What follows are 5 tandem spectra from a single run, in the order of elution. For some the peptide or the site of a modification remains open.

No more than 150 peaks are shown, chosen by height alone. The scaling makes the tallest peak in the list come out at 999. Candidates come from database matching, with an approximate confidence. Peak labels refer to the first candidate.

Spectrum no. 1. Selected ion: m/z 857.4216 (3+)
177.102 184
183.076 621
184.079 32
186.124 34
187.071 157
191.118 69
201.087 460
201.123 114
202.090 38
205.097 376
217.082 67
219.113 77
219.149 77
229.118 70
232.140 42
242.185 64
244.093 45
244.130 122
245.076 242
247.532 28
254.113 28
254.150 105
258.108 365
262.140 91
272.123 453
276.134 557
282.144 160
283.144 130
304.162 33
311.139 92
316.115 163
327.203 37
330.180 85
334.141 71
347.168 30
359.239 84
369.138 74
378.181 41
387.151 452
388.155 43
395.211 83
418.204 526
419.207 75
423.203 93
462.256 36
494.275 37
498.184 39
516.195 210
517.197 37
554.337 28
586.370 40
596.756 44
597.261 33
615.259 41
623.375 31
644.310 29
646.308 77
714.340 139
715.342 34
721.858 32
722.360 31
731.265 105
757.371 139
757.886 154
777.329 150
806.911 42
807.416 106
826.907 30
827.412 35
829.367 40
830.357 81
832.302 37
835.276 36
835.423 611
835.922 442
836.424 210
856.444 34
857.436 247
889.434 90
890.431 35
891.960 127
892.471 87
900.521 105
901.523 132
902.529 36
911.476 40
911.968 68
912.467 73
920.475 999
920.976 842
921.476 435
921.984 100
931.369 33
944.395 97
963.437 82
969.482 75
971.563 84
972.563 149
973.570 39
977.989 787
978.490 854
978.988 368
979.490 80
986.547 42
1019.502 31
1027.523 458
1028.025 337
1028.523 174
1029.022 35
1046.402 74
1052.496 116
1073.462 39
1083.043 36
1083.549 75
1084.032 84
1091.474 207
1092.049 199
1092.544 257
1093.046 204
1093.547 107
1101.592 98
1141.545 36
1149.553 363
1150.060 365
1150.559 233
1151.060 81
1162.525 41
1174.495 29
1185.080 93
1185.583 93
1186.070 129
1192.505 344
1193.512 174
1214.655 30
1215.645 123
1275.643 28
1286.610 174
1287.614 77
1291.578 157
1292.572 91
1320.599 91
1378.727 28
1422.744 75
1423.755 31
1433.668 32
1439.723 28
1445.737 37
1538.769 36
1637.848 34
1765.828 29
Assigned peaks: nothing assigned
Top hit: unknown
Measured neutral mass: 2569.243 Da

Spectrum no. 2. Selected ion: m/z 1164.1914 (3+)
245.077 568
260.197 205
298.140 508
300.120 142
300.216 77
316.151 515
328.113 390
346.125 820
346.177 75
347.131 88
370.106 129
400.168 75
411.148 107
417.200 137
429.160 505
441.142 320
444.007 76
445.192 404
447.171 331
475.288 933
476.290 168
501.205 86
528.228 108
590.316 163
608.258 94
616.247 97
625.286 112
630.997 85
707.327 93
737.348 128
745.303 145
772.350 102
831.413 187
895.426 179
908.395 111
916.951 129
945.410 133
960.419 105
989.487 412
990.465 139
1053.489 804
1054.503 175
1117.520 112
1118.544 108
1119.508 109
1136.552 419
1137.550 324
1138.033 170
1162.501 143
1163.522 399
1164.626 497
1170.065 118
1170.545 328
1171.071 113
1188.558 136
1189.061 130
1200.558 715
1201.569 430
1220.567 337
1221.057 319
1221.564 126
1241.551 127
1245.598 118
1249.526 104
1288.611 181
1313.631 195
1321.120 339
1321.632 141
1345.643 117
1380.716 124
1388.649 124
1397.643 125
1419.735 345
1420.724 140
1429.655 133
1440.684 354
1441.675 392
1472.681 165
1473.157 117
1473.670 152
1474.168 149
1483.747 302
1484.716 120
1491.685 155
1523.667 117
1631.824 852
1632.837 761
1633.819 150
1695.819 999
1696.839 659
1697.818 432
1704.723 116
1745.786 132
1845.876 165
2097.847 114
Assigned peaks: 260.197 y2; 475.288 y4; 590.316 y5; 737.348 y6; 895.426 y8; 1053.489 y10; 1200.558 y11; 1313.631 y12; 1483.747 y14; 1695.819 y16; 916.951 y17²⁺; 990.465 y18²⁺; 1220.567 y22²⁺; 1472.681 y27²⁺; 316.151 b3; 445.192 b4; 989.487 y10-CH4SO; 1136.552 y11-CH4SO; 1631.824 y16-CH4SO; 298.140 b3-H2O; 528.228 b5-H2O; 417.200 a4; 328.113 TDE-H2O internal; 346.125 TDE internal; 447.171 TDET internal; 347.131 TDE internal iso1; 476.290 y4 iso1; 1137.550 y11-CH4SO iso1; 1201.569 y11 iso1; 1632.837 y16-CH4SO iso1
Top hit: VTDETSGC[Carbamidomethyl]SLTC[Carbamidomethyl]AQFHPDGLIFGTGTM[Oxidation]DSQIK picked at isotope +1
How sure: weak, 50%
Runners-up: VTDETSGC[Carbamidomethyl]SLTC[Carbamidomethyl]AQ[Deamidated]FHPDGLIFGTGTM[Oxidation]DSQIK [very weak, 35%]
Taxon: Homo sapiens
Measured neutral mass: 3489.552 Da (M+1 peak)

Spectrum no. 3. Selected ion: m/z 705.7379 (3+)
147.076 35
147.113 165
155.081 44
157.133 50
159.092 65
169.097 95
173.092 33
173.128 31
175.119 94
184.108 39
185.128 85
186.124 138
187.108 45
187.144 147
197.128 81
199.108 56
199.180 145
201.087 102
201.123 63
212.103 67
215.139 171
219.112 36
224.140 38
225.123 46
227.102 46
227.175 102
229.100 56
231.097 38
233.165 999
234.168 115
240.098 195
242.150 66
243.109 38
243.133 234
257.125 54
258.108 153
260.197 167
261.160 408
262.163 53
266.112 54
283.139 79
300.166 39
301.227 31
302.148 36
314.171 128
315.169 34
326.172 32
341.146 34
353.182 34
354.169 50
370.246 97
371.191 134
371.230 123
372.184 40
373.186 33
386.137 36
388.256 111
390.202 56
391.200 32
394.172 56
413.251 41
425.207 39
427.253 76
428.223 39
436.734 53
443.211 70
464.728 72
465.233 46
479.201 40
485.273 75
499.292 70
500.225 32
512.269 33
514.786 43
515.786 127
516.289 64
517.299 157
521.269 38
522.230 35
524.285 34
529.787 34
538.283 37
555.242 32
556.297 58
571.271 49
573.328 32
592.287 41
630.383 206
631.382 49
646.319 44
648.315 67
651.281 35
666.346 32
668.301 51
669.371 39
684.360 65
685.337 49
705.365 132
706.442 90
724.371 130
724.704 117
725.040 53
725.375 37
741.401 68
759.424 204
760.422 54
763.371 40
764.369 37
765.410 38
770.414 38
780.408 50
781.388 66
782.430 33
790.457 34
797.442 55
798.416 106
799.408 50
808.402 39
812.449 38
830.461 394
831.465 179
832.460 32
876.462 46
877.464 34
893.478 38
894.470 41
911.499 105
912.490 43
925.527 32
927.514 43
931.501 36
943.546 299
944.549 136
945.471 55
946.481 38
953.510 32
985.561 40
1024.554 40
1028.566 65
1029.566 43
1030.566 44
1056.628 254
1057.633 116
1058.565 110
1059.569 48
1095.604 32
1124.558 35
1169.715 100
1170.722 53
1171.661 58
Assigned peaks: nothing assigned
Top hit: unknown
Measured neutral mass: 2114.192 Da

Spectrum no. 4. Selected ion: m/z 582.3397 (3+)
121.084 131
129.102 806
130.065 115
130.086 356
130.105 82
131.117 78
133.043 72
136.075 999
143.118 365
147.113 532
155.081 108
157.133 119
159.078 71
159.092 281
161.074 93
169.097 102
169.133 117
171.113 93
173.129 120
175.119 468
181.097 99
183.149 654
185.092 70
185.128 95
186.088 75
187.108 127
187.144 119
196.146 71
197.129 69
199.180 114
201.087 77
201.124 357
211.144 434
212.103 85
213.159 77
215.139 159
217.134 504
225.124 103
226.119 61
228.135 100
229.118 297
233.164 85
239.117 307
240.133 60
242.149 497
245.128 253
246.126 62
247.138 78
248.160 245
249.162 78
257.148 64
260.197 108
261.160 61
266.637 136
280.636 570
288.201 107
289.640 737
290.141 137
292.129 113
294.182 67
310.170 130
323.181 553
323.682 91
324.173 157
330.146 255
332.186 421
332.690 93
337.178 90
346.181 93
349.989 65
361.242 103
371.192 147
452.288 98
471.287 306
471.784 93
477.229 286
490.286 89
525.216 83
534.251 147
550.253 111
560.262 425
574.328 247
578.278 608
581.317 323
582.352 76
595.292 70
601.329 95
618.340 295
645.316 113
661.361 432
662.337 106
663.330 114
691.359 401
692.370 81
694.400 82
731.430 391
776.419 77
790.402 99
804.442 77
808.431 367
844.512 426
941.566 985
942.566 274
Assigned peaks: 147.113 y1; 248.160 y2; 361.242 y3; 490.286 y4; 618.340 y5; 731.430 y6; 844.512 y7; 941.566 y8; 471.287 y8²⁺; 578.278 b5; 289.640 b5²⁺; 691.359 b6; 346.181 b6²⁺; 804.442 b7; 129.102 y1-H2O; 130.086 y1-NH3; 181.097 b2-CH4SO; 294.182 b3-CH4SO; 477.229 b4-H2O; 239.117 b4-H2O²⁺; 560.262 b5-H2O; 280.636 b5-H2O²⁺; 337.178 b6-H2O²⁺; 371.192 LQE internal; 452.288 PLLQ internal; 130.105 y1-H2O iso1; 249.162 y2 iso1; 290.141 b5²⁺ iso1; 471.784 y8²⁺ iso1; 942.566 y8 iso1
Top hit: M[Oxidation]PLHT[Dehydrated]IIPLLQELTK
How sure: very weak, 35%
Runners-up: none
Measured neutral mass: 1743.997 Da

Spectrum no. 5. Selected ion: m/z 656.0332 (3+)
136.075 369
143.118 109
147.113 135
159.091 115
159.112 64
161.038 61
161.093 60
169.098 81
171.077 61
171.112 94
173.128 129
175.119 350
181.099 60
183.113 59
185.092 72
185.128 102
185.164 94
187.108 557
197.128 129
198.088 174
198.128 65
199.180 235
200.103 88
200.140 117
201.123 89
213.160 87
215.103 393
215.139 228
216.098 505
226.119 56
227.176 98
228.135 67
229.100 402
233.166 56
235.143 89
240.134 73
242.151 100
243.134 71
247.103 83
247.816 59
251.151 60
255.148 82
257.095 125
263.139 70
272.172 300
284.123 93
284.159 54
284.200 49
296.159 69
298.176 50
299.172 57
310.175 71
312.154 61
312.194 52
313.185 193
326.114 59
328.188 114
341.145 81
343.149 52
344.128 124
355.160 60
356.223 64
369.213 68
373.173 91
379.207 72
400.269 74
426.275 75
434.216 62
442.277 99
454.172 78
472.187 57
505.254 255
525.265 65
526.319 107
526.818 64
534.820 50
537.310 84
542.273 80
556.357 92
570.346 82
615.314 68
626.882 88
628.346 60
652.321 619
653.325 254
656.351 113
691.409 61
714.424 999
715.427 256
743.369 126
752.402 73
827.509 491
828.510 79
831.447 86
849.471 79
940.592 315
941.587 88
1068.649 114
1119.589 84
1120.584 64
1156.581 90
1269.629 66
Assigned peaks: 175.119 y1; 272.172 y2; 400.269 y3; 556.357 y5; 714.424 y7; 827.509 y8; 940.592 y9; 1068.649 y10; 534.820 y10²⁺; 570.346 y11²⁺; 626.882 y12²⁺; 691.409 y13²⁺; 257.095 b2; 344.128 b3; 472.187 b4; 255.148 y2-NH3; 526.319 y10-NH3²⁺; 326.114 b3-H2O; 454.172 b4-H2O; 229.100 a2; 198.088 GTG-H2O internal; 216.098 GTG internal; 313.185 LAQ internal; 526.818 y10-NH3²⁺ iso1; 715.427 y7 iso1; 828.510 y8 iso1; 941.587 y9 iso1
Top hit: C[Pyro-carbamidomethyl]ISQLELAQLIGTGVKPR
How sure: moderate, 75%
Runners-up: none
Measured neutral mass: 1965.078 Da

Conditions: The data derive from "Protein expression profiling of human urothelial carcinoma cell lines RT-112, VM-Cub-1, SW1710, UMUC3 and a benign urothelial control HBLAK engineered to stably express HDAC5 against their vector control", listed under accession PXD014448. The sample material stems from Homo sapiens. Conditions of this sample: strain: VM-CUB-1; material: cultured cells; genotype: HDAC5 overexpression (lentiviral); health: urothelial carcinoma; medium: DMEM GlutaMAX with 10% fetal calf serum. Enzymatic digestion was performed using trypsin. Tandem mass spectra were obtained on Q Exactive by means of HCD fragmentation.